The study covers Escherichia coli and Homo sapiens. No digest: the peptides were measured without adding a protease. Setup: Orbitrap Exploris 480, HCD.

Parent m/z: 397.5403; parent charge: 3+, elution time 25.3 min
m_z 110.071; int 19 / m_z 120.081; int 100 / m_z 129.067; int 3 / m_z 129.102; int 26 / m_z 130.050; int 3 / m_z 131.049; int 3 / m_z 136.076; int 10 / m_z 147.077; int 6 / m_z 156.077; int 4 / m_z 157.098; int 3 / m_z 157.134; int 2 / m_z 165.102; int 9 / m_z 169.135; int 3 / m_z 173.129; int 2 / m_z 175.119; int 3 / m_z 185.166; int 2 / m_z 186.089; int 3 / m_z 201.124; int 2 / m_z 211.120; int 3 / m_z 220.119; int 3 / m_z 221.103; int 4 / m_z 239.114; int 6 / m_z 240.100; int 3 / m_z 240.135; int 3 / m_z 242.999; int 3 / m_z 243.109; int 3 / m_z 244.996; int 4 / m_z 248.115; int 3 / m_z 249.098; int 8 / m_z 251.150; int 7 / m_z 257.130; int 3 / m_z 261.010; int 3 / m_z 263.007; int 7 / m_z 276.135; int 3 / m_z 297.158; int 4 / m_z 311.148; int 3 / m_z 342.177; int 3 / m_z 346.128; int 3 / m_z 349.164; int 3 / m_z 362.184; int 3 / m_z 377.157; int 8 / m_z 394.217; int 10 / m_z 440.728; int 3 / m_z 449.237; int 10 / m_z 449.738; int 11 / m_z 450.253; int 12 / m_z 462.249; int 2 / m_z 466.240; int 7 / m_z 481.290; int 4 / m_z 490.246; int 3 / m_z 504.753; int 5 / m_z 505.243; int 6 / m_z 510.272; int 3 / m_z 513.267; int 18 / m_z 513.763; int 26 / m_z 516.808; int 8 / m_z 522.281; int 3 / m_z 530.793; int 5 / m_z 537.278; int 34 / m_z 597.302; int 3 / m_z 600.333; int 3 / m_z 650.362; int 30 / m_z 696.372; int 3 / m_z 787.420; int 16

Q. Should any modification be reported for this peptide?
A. None to report.

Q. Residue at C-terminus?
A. Q (glutamine).

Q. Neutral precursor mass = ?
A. 1189.599 Da; that is (m/z − 1.00728) times 3.

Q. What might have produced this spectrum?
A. FQQHLARYQ 0.99

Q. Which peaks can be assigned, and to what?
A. 110.071 is imm(H) | 120.081 is imm(F) | 129.067 is y1-H2O+ | 130.050 is y1-NH3+ | 136.076 is imm(Y) | 147.077 is y1+ | 251.150 is internal HL | 276.135 is b2+ | 394.217 is y6++ | 466.240 is y3+ | 513.763 is b8-H2O++ | 522.281 is y8++ | 537.278 is y4+ | 650.362 is y5+ | 787.420 is y6+

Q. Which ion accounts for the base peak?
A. Peak at m/z 120.081, assigned imm(F): the immonium ion of phenylalanine.